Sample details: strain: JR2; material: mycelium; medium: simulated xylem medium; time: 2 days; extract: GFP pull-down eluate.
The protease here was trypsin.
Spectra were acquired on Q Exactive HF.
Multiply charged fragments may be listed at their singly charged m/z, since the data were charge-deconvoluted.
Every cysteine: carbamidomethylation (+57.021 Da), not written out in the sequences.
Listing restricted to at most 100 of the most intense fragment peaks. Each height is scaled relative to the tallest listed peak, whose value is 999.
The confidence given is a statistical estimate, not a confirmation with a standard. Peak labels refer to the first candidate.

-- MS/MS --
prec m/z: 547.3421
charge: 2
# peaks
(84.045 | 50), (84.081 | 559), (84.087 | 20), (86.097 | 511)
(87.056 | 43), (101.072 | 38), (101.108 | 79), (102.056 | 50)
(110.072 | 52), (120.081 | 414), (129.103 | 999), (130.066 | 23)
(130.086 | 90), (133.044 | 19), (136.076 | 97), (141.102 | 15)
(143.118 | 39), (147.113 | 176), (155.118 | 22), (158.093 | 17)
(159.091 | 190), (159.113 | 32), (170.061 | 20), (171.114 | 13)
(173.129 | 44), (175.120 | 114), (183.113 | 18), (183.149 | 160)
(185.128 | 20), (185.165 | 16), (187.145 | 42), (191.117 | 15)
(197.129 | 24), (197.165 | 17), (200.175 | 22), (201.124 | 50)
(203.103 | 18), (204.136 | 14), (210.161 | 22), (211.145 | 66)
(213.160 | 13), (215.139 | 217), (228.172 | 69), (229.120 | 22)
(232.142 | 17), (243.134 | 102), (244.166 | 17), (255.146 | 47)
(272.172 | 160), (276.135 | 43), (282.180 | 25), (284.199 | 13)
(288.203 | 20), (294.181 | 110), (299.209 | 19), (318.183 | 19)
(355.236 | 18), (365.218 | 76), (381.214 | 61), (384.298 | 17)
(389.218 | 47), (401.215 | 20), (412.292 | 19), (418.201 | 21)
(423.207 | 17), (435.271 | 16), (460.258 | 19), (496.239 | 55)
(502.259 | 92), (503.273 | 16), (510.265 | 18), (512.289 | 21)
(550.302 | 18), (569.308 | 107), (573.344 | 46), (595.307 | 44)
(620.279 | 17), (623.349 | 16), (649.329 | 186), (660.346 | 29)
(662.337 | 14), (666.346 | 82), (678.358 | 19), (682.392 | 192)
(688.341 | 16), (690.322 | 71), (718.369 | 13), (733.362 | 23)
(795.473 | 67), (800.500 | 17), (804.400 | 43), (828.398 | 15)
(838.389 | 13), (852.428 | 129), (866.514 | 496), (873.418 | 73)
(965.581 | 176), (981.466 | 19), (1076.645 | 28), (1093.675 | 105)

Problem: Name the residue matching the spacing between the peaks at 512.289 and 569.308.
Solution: gap=57.019; residue=glycine (G); residue mass=57.021

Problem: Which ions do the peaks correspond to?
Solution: y1 (147.113) | y2 (294.181) | y3 (365.218) | y4 (512.289) | y5 (569.308) | y6 (682.392) | y7 (795.473) | y8 (866.514) | y9 (965.581) | b2 (228.172) | b3 (299.209) | b4 (412.292) | b8 (800.500) | y1-H2O (129.103) | y1-NH3 (130.086) | b2-H2O (210.161) | b2-NH3 (211.145) | b3-NH3 (282.180) | a1 (101.108) | a2 (200.175) | a4 (384.298) | p (1093.675) | GFA internal (276.135) | VAI internal (284.199) | LGF internal (318.183) | AILG internal (355.236) | LGFA internal (389.218) | immonium K-NH3 (84.081) | immonium L/I (86.097) | immonium F (120.081)

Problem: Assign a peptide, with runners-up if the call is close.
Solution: KVAILGFAFK - 99%

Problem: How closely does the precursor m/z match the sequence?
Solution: By calculation the m/z is 547.3421, which means an error of +0.1 ppm.